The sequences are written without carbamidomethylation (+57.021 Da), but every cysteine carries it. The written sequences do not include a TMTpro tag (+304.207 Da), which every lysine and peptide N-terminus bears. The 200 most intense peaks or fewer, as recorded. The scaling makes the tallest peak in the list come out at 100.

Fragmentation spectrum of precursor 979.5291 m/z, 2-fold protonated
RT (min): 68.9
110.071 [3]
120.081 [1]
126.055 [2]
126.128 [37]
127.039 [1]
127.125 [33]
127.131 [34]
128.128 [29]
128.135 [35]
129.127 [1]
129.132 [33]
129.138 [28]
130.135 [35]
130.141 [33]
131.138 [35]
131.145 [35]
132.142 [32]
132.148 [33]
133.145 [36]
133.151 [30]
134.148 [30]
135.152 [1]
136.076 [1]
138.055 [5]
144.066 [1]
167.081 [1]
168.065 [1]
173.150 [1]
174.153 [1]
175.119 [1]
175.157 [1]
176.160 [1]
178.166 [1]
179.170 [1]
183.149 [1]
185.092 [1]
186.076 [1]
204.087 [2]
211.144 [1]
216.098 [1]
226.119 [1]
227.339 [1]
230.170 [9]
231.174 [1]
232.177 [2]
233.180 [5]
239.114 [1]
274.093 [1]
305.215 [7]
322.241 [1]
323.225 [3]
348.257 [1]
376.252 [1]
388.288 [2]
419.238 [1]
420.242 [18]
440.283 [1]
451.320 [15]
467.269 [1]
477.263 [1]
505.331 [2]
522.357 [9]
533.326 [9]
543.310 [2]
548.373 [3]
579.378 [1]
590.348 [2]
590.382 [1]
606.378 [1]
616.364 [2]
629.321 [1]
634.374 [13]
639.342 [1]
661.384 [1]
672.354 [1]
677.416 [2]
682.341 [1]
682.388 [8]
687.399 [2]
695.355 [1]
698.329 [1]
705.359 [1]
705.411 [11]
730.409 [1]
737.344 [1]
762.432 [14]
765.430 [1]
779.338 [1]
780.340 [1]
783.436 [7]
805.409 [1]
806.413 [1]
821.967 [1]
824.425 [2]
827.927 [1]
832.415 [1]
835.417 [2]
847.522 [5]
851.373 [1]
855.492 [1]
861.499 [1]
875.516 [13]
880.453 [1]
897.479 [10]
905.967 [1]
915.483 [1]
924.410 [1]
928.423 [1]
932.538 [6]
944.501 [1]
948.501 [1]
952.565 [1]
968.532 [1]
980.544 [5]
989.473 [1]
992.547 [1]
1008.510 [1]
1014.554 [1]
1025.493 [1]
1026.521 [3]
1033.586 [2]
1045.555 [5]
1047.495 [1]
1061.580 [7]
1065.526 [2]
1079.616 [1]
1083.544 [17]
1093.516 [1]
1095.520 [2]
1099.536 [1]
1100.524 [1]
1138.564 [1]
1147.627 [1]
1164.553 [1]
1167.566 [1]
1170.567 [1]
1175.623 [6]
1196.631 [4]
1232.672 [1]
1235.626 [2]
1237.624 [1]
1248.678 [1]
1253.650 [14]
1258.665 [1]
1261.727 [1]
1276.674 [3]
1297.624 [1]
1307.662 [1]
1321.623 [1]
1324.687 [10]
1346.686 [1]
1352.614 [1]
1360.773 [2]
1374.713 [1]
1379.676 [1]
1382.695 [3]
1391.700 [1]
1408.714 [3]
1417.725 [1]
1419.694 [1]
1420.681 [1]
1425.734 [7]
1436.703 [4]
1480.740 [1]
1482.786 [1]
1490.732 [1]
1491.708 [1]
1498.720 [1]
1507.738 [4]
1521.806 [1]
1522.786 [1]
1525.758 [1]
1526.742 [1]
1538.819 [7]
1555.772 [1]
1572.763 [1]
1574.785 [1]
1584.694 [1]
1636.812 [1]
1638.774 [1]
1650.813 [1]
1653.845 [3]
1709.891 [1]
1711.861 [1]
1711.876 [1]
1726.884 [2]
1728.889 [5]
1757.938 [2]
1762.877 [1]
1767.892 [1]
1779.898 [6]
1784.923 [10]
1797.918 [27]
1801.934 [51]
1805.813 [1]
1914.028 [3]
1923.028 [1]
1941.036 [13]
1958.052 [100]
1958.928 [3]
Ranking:
- DLTAGLGENTCAK [99%]
Modifications: only the fixed ones; Precursor error: +0.0 ppm; Intensity explained: 77%; Cleavages seen: 12 of 12; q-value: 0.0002; Source protein: E3 ubiquitin-protein ligase (Ubr3, D4A7F0); Position in protein: 275-287; Species: Rattus norvegicus; Precursor neutral mass: 1957.044 Da
Peak identities:
126.128	tag reporter
127.125	tag reporter
127.131	tag reporter
128.128	tag reporter
128.135	tag reporter
129.127	tag reporter
129.132	tag reporter
129.138	tag reporter
130.135	tag reporter
130.141	tag reporter
131.138	tag reporter
131.145	tag reporter
132.142	tag reporter
132.148	tag reporter
133.145	tag reporter
133.151	tag reporter
134.148	tag reporter
135.152	tag reporter
216.098	int. NT
305.215	cleaved tag
420.242	b1
451.320	y1
505.331	a2
522.357	y2
533.326	b2
606.378	a3
616.364	b3-H2O
634.374	b3
677.416	a4
682.388	y3
687.399	b4-H2O
705.411	b4
762.432	b5
765.430	y4-H2O
783.436	y4
847.522	a6
875.516	b6
880.453	y5-NH3
897.479	y5
932.538	b7
1008.510	y6-H2O
1026.521	y6
1033.586	a8
1061.580	b8
1065.526	y7-H2O
1083.544	y7
1147.627	a9
1175.623	b9
1196.631	y8
1248.678	a10
1253.650	y9
1258.665	b10-H2O
1276.674	b10
1307.662	y10-NH3
1324.687	y10
1408.714	y11-NH3
1425.734	y11
1436.703	b11
1507.738	b12
1538.819	y12
1958.052	p

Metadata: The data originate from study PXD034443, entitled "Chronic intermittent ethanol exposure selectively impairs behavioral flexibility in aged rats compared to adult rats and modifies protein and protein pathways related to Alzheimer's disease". The sample was taken from Rattus norvegicus. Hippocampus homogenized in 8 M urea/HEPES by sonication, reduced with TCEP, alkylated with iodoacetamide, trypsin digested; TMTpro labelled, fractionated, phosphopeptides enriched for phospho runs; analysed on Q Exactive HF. Sample conditions: material: hippocampus; time: young adult (8 weeks old at start); tmt mix: ethanol gavage and water gavage rats; fraction: 1. The proteins underwent trypsin digestion. The instrument in this experiment was Q Exactive HF.